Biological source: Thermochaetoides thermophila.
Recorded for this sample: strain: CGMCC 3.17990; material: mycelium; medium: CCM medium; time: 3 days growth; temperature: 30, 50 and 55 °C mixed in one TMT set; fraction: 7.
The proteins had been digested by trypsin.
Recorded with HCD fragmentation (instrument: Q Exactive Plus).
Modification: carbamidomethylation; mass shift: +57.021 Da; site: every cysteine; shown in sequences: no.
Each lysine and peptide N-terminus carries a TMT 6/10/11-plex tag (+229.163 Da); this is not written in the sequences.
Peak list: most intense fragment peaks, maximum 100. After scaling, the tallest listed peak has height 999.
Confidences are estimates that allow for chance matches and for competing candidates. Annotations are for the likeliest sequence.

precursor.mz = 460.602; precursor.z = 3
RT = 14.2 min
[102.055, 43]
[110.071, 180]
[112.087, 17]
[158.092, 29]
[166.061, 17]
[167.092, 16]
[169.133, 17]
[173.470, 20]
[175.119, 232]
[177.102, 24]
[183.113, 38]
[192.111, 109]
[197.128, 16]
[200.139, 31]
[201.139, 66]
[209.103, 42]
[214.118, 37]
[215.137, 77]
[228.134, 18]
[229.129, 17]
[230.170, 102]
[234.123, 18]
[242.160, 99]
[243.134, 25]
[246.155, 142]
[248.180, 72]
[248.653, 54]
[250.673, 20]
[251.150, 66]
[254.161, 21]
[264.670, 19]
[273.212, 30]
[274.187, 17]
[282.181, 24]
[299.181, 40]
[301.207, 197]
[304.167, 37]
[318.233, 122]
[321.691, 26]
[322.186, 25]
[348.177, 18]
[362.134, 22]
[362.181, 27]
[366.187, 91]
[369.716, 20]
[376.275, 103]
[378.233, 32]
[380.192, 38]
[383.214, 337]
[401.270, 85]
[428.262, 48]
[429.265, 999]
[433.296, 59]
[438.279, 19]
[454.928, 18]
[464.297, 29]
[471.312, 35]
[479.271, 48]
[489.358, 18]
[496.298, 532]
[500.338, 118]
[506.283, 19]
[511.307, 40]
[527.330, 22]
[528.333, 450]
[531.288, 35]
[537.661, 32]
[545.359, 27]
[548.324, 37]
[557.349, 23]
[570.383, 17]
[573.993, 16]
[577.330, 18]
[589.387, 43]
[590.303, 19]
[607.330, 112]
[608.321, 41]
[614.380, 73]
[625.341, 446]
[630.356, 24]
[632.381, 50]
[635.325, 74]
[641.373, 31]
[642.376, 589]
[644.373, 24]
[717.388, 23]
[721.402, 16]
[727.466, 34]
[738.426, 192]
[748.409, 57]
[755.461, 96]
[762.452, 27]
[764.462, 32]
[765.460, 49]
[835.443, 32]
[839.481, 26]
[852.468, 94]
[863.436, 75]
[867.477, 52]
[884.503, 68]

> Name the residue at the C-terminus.
It is arginine (R).

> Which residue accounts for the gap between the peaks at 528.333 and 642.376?
The separation is 114.043, consistent with asparagine (N) at residue mass 114.043.

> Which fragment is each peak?
175.119 (y1 +R), 246.155 (y2 +A), 383.214 (y3 +H), 192.111 (y3^2), 496.298 (y4 +L), 248.653 (y4^2), 625.341 (y5 +E), 738.426 (y6 +L), 369.716 (y6^2), 852.468 (y7 +N), 301.207 (b1 +A), 429.265 (b2 +Q), 528.333 (b3 +V), 642.376 (b4 +N), 755.461 (b5 +L), 884.503 (b6 +E), 158.092 (y1-NH3), 229.129 (y2-NH3), 366.187 (y3-NH3), 479.271 (y4-NH3), 607.330 (y5-H2O), 304.167 (y5-H2O^2), 721.402 (y6-NH3), 835.443 (y7-NH3), 511.307 (b3-NH3), 867.477 (b6-NH3), 273.212 (a1), 401.270 (a2), 500.338 (a3), 614.380 (a4), 727.466 (a5), 454.928 (precursor-NH3^3), 200.139 (internal-QV-CO), 209.103 (internal-HA), 214.118 (internal-VN), 215.137 (internal-LE-CO), 228.134 (internal-QV), 243.134 (internal-LE), 251.150 (internal-LH), 322.186 (internal-LHA), 362.181 (internal-ELH-H2O), 380.192 (internal-ELH), 102.055 (immonium E), 110.071 (immonium H), 112.087 (immonium R-NH3), 230.170 (cleaved tag)

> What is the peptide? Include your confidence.
AQVNLELHAR (0.99)